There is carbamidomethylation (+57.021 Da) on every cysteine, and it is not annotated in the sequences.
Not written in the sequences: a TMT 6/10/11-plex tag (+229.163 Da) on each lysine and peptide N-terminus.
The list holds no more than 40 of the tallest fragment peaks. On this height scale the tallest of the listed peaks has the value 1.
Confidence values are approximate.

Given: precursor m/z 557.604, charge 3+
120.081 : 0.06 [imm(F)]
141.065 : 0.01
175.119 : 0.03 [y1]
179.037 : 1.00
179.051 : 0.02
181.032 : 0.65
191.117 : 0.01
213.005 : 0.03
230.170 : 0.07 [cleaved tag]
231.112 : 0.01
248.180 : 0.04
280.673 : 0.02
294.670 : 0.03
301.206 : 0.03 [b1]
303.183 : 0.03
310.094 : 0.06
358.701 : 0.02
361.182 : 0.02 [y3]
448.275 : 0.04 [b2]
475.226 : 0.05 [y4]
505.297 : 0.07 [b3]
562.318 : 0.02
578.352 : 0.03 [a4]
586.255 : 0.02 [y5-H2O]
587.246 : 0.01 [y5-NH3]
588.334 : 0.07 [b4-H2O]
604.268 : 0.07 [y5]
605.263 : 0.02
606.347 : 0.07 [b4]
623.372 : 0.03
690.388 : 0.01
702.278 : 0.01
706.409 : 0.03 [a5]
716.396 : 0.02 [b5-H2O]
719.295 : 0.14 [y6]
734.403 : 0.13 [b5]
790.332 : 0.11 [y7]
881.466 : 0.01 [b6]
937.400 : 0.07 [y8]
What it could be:
#1 AFGTQFADENGER (0.99)
Modifications: only the fixed ones
Calculated mass: 1669.7899 Da
Intensity explained: 36%

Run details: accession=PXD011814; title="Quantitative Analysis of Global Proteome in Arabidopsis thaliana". The sample was sourced from Arabidopsis thaliana. Quantitative proteomics of Arabidopsis thaliana seedlings comparing the gr1 mutant with wild type. Samples were TMT 6-plex labelled, pooled and fractionated by high pH reverse-phase HPLC, so each run is one fraction of the mixed sample. Liquid nitrogen grinding, urea lysis, TCA precipitation, trypsin digestion, TMT 6-plex labelling, high pH RP-HPLC into 18 fractions, nanoLC-MS/MS on Q Exactive with EASY-nLC 1000. Sample details: material: seedling. Proteins were subjected to digestion with trypsin. Instrument: Q Exactive (fragmentation by HCD).